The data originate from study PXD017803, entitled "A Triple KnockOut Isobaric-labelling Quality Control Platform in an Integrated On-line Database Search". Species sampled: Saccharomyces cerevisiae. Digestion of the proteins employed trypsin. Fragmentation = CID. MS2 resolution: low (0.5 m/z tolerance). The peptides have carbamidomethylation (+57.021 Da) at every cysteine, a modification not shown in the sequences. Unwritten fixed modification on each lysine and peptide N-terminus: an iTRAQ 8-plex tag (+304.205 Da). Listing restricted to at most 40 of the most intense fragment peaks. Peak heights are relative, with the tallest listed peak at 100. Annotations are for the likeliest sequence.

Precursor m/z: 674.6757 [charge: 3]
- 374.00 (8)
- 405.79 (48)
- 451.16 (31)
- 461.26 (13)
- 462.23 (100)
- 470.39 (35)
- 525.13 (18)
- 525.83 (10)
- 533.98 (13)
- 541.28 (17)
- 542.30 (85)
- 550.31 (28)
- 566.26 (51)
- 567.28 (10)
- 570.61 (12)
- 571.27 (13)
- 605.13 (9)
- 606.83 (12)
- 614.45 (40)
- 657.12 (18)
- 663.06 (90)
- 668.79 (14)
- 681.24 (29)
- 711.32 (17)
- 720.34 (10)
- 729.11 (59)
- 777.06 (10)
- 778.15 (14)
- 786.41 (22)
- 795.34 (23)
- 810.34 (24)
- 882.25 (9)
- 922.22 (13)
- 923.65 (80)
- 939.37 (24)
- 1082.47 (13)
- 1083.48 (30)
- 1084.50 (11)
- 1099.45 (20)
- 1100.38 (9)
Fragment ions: [(451.16, "y_1 +K"), (566.26, "y_2 +D"), (681.24, "y_3 +D"), (795.34, "y_4 +N"), (882.25, "y_5 +S"), (939.37, "y_6 +G"), (470.39, "y_6^2+"), (1099.45, "y_7 +C"), (550.31, "y_7^2+"), (606.83, "y_8^2+ +L"), (711.32, "b_4"), (810.34, "b_5 +V"), (405.79, "b_5^2+"), (462.23, "b_6^2+ +L"), (1083.48, "b_7 +C"), (542.30, "b_7^2+"), (571.27, "b_8^2+ +G"), (614.45, "b_9^2+ +S"), (729.11, "b_11^2+ +ND"), (786.41, "b_12^2+ +D"), (461.26, "y_6-H2O^2+"), (541.28, "y_7-H2O^2+"), (668.79, "precursor-H2O^3+"), (567.28, "y_2 isotope"), (1084.50, "b_7 isotope"), (1100.38, "y_7 isotope")]
Interpretation: STAM(+15.99)VLCGSNDDK - very high, 99%
Modifications: oxidation on M4
Molecular formula: C68[13C]14H140N22[15N]2O30S2
Calculated monoisotopic mass: 2021.0019 Da
Error: +1.7 ppm
Intensity explained: 71%
Backbone bonds with an ion: 9 of 12
Precursor neutral mass: 2021.005 Da